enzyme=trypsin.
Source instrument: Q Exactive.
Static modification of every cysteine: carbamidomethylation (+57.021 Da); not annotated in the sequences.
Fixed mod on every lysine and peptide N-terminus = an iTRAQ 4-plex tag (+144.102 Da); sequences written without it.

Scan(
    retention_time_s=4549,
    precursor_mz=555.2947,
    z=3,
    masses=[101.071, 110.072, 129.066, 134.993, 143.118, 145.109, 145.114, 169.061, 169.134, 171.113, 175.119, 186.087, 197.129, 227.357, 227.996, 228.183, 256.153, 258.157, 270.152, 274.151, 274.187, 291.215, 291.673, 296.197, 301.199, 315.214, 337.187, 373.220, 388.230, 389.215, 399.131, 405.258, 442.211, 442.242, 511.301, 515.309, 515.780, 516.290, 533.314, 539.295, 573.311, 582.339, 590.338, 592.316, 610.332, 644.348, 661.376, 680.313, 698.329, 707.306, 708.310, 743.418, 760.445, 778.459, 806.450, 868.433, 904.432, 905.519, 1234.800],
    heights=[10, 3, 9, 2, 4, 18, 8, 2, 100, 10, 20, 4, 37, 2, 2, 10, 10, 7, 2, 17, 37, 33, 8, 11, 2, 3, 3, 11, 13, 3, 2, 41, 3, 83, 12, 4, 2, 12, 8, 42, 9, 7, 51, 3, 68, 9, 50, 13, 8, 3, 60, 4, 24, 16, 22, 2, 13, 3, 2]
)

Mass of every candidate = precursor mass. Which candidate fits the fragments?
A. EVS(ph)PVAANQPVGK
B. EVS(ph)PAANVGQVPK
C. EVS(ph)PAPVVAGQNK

Option C: EVS(ph)PAPVVAGQNK. Matched b and y ions by option: 3 for A, 4 for B and 10 for C.

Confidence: 99%
Peak assignments: [(169.134, "internal PV-CO"), (442.242, "b3-H3PO4"), (610.332, "b5-H3PO4"), (708.310, "b5"), (590.338, "y4"), (661.376, "y5"), (539.295, "b4-H3PO4"), (405.258, "y2"), (197.129, "internal PV"), (274.187, "y1-NH3"), (291.215, "y1"), (760.445, "y6"), (806.450, "b7-H3PO4"), (145.109, "cleaved tag"), (274.151, "b1"), (680.313, "a5"), (388.230, "y2-NH3"), (904.432, "b7"), (516.290, "y3-NH3"), (296.197, "internal PVV"), (373.220, "b2"), (101.071, "Q immonium"), (171.113, "internal VA"), (129.066, "internal AG"), (573.311, "y4-NH3"), (644.348, "y5-NH3"), (533.314, "y3"), (515.309, "y3-H2O"), (186.087, "internal GQ"), (143.118, "internal VA-CO"), (743.418, "y6-NH3"), (905.519, "b8-H3PO4")]